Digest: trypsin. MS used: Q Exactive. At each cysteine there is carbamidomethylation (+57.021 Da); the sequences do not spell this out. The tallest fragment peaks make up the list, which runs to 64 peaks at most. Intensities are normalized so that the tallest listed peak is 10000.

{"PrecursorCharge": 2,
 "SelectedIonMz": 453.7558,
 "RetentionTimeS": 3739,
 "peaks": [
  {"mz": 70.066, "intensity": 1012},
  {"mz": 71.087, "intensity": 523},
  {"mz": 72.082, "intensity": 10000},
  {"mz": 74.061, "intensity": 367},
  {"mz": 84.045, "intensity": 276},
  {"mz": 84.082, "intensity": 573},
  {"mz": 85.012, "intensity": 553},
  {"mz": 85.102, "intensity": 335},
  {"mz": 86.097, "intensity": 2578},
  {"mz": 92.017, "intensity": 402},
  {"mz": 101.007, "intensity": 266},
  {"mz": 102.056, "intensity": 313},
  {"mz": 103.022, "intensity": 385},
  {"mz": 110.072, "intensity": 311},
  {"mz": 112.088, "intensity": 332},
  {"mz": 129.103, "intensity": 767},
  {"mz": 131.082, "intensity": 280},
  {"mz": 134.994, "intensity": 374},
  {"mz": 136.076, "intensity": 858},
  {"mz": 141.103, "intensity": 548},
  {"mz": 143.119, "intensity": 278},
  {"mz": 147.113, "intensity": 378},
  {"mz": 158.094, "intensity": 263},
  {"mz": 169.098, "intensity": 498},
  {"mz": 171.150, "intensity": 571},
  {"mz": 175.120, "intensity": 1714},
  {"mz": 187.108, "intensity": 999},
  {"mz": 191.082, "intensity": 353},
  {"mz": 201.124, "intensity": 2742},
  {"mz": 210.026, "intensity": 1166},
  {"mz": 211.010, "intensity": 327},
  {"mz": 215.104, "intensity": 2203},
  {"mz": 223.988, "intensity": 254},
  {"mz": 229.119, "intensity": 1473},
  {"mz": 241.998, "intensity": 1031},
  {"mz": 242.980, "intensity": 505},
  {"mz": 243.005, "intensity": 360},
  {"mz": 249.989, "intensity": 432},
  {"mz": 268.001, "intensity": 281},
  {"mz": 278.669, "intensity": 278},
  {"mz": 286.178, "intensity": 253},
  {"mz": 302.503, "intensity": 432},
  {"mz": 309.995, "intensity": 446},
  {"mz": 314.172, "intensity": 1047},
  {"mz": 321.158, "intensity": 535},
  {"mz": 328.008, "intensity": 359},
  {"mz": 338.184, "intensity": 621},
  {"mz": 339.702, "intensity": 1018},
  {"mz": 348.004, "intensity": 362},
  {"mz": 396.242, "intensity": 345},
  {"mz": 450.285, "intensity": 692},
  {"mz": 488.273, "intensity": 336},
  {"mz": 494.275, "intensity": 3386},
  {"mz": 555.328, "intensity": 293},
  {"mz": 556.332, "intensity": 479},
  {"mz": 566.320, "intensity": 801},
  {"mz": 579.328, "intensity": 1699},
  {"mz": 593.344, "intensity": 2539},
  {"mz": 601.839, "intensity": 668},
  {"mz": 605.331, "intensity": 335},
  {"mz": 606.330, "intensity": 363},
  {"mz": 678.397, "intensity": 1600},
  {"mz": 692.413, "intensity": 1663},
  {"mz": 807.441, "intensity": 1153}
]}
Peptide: VDVVGVYR, confident
Formula: C41H67N11O12 | Precursor error: -0.0 ppm | Bond coverage: 6 of 7 | Precursor neutral mass: 905.497 Da
Identified fragments:
72.082	V immonium
112.088	R-NH3 immonium
136.076	Y immonium
158.094	y1-NH3
175.120	y1
187.108	a2
215.104	b2
286.178	a3
314.172	b3
321.158	y2-NH3
338.184	y2
494.275	y4
593.344	y5
692.413	y6
807.441	y7